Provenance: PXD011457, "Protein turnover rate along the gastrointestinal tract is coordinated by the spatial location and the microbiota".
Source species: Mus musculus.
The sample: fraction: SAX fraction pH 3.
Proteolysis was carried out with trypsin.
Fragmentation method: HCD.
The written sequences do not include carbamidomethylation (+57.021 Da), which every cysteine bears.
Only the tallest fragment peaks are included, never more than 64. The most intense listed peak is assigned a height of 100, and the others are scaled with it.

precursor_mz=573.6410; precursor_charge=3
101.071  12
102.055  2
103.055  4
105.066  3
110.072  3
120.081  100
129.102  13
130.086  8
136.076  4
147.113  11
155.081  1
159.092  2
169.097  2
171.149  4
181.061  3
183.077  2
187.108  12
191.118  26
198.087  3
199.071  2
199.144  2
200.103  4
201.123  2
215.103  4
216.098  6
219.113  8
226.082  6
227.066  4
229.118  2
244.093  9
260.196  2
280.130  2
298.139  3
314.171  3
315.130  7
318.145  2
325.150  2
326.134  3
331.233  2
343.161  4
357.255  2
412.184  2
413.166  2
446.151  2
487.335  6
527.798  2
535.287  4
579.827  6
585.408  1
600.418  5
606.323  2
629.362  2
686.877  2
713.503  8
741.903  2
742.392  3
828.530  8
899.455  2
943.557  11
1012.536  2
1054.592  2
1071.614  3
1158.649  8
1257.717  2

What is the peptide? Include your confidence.
1. FAQDVSQDDLIRAIK (confidence 99%)

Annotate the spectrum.
Q immonium	101.071
F immonium	120.081
y(1)-H2O	129.102
y(1)-NH3	130.086
y(1)	147.113
int(VS-H2O)	169.097
int(VS)	187.108
a(2)	191.118
int(SQ-H2O)	198.087
int(AQ)	200.103
int(DL-CO)	201.123
int(DV)	215.103
int(SQ)	216.098
b(2)	219.113
int(DL)	229.118
int(QD)	244.093
y(2)	260.196
int(AQD)	315.130
y(3)	331.233
int(QDV)	343.161
y(6)^2	357.255
int(SQDD)	446.151
y(4)	487.335
y(9)-NH3^2	527.798
y(10)^2	579.827
y(5)	600.418
y(11)^2	629.362
y(12)^2	686.877
y(6)	713.503
y(13)-H2O^2	741.903
y(13)-NH3^2	742.392
y(7)	828.530
y(8)	943.557
y(9)-NH3	1054.592
y(9)	1071.614
y(10)	1158.649
y(11)	1257.717

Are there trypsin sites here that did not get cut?
After R12; 1 in total.

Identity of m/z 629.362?
The identity of the m/z 629.362 peak is y(11)^2: the last 11 residues (VSQDDLIRAIK), charge 2+.